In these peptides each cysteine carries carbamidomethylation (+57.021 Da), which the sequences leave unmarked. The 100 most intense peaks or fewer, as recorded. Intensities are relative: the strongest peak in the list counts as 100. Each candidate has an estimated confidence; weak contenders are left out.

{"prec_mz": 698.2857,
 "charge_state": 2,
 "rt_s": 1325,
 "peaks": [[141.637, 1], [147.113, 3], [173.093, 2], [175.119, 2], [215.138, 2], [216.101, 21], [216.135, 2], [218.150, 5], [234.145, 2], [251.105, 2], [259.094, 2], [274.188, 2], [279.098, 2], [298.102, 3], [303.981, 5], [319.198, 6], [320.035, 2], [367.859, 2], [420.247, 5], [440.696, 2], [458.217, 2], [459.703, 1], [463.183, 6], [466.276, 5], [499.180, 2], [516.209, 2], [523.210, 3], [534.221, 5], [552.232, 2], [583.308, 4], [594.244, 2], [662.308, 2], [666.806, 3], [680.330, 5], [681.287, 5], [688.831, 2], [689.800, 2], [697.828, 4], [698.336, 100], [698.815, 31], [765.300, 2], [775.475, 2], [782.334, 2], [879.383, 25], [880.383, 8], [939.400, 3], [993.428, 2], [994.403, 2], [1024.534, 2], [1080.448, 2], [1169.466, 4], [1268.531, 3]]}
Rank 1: EADSNPTSAGMCR (99%)
PTMs: only the fixed ones
Monoisotopic mass: 1394.5555 Da
Precursor error: +1.0 ppm
Stretches of unproven order: E1-D3, G10-C12
Assigned peaks:
- a(2)+, 173.093
- y(1)+, 175.119
- b(3)-H2O+, 298.102
- b(5)-H2O+, 499.180
- y(4)+, 523.210
- y(5)+, 594.244
- y(6)+, 681.287
- y(7)-NH3+, 765.300
- y(7)+, 782.334
- y(8)+, 879.383
- y(8)+ isotope, 880.383
- y(9)+, 993.428
- y(10)+, 1080.448

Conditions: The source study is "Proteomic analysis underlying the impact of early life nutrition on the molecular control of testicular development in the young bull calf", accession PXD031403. Taxon: Bos taurus. Recorded for this sample: material: testes parenchyma. The proteins had been digested by trypsin. MS instrument: Q Exactive | fragmentation: HCD.